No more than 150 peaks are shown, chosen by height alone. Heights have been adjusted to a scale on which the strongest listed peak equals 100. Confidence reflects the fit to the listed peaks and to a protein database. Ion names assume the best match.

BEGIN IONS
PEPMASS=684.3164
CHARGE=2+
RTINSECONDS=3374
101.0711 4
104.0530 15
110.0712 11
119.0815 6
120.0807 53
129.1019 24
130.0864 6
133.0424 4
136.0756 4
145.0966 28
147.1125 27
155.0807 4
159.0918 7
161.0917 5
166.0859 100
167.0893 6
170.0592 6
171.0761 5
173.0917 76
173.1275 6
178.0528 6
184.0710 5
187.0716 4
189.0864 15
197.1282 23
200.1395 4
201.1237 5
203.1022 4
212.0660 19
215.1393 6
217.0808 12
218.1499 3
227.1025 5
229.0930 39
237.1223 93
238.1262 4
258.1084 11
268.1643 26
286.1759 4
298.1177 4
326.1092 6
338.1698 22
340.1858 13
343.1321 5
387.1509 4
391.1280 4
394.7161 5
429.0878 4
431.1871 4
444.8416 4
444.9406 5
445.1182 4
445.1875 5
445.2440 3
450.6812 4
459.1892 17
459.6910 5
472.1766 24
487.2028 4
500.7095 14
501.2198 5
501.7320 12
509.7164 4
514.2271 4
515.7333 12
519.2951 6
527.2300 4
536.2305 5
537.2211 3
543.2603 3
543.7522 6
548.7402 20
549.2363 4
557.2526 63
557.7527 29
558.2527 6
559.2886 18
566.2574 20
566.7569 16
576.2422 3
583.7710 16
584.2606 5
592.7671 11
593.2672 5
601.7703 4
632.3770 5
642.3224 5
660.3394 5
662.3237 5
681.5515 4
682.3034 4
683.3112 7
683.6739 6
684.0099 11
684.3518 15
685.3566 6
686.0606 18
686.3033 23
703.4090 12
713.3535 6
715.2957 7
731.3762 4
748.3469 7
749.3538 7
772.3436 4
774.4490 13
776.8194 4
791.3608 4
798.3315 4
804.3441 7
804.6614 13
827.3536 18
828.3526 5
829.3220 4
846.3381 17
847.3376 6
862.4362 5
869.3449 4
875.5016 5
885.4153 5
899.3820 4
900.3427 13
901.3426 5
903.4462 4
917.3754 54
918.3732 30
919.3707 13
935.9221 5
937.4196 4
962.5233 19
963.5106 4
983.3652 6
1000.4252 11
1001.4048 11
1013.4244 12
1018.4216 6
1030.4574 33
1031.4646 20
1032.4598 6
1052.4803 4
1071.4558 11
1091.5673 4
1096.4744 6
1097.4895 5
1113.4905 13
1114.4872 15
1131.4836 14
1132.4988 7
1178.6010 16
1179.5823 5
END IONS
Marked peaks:
104.0530 immonium M
120.0807 immonium F
145.0966 int TA-CO
155.0807 int TA-H2O
166.0859 y1
167.0893 y1+i
173.0917 int TA
197.1282 int LT-H2O
212.0660 b2-NH3
215.1393 int LT
229.0930 b2
237.1223 y2
238.1262 y2+i
268.1643 int ALT-H2O
286.1759 int ALT
326.1092 b3-NH3
338.1698 y3
343.1321 b3
450.6812 b8-NH3²⁺
459.1892 b8²⁺
459.6910 b8²⁺+i
472.1766 b4
515.7333 b9²⁺
557.2526 b10-H2O²⁺
557.7527 b10-H2O²⁺+i
558.2527 b10-H2O²⁺+2i
566.2574 b10²⁺
566.7569 b10²⁺+i
592.7671 b11-H2O²⁺
593.2672 b11-H2O²⁺+i
601.7703 b11²⁺
715.2957 b6
846.3381 b7
847.3376 b7+i
900.3427 b8-NH3
901.3426 b8-NH3+i
917.3754 b8
918.3732 b8+i
919.3707 b8+2i
1013.4244 b9-NH3
1030.4574 b9
1031.4646 b9+i
1032.4598 b9+2i
1113.4905 b10-H2O
1114.4872 b10-NH3
Possible sequences:
- NNNEKDMALTAF (0.99)
Mass error: -0.3 ppm
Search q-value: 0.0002
Source protein: Complement C3 (C3, P01024)
Position in protein: 1135-1146
Organism: Homo sapiens
Observed mass: 1366.618 Da

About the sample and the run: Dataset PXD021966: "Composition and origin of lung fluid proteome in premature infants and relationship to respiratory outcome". Source organism: Homo sapiens. Sample details: material: tracheal aspirate; clinical group: intubated premature infant with lung injury. Digestion: trypsin. Acquired on Q Exactive with HCD.